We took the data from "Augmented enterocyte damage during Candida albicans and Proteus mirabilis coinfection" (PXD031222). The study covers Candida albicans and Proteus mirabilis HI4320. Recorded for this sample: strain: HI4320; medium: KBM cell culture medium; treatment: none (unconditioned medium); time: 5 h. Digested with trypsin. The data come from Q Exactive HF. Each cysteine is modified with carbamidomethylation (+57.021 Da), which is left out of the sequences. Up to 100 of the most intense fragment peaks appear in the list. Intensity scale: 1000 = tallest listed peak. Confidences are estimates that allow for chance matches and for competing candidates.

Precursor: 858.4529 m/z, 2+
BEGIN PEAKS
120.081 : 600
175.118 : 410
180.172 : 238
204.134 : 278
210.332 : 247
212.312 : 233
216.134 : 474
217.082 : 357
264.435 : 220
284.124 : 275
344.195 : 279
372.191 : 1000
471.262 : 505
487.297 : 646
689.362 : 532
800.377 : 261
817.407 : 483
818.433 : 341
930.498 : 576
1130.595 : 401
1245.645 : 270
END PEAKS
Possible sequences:
1) [-17.0265]-QFIVDSLLQSDAIQR (prob. 99%)
PTMs: cyclisation to pyroglutamate on the N-terminus
Molecular formula: C76H122N20O25
Error: +1.3 ppm
Bonds covered: 8 of 14
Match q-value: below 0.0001
Species: Proteus mirabilis
Precursor neutral mass: 1714.891 Da
Order not shown by the fragments: Q1-I3, S6-L7, S10-D11, A12-Q14
Matched peaks:
120.081,immonium F
175.118,y1
344.195,a3
372.191,b3
471.262,b4
487.297,y4
689.362,y6
800.377,y7-NH3
817.407,y7
930.498,y8
1130.595,y10
1245.645,y11